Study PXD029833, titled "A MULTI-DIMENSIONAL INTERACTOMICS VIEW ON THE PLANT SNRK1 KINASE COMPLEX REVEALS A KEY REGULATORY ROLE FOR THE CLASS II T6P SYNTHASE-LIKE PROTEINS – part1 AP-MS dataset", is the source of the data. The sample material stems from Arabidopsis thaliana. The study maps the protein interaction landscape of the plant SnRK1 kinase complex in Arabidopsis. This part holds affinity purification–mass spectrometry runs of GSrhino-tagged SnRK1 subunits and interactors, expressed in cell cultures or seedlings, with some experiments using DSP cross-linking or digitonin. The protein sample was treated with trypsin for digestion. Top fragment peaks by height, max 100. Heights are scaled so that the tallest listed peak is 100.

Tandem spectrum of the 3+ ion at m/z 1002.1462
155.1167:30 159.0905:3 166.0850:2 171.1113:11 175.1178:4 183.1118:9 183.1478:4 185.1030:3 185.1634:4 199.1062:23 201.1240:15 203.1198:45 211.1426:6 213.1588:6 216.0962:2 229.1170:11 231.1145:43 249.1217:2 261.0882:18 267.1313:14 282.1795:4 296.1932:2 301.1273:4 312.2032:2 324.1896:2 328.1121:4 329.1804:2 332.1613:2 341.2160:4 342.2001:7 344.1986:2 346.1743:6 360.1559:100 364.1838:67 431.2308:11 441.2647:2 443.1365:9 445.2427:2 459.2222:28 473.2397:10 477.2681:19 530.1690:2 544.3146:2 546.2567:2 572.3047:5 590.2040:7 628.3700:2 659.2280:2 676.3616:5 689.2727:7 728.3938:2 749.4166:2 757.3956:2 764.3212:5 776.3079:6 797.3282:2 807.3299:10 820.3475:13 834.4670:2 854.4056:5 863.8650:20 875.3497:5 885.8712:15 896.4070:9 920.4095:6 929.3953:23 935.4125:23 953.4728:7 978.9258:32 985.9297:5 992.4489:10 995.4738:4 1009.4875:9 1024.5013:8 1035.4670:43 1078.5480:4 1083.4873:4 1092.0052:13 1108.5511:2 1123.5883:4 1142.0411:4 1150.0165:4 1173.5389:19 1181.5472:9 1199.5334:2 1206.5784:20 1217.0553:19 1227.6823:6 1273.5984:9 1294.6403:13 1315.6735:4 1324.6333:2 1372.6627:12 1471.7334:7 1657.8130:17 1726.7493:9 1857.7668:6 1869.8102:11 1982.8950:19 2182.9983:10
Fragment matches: 166.0850 is y1; 267.1313 is y2; 364.1838 is y3; 477.2681 is y4; 1372.6627 is y11; 1471.7334 is y12; 1657.8130 is y13; 1173.5389 is y19^2; 1217.0553 is y20^2; 1273.5984 is y21^2; 231.1145 is b2; 360.1559 is b3; 459.2222 is b4; 572.3047 is b5; 249.1217 is y2-H2O; 346.1743 is y3-H2O; 203.1198 is a2; 332.1613 is a3; 431.2308 is a4; 544.3146 is a5; 324.1896 is internal EVI-H2O; 328.1121 is internal PDD; 342.2001 is internal EVI; 344.1986 is internal LMV; 443.1365 is internal PDDD; 473.2397 is internal MEVI; 590.2040 is internal PDDDF; 689.2727 is internal PDDDFV; 159.0905 is imm W
Interpretation: VMEVISPDDDFVWVHDYHLMVLPTF
Estimated confidence: 0.99
Alternatives: nothing close
Explained intensity: 45%
Backbone bonds with an ion: 12 of 24
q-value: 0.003
Protein: Alpha,alpha-trehalose-phosphate synthase [UDP-forming] 5 (TPS5, O23617)
Precursor neutral mass: 3003.417 Da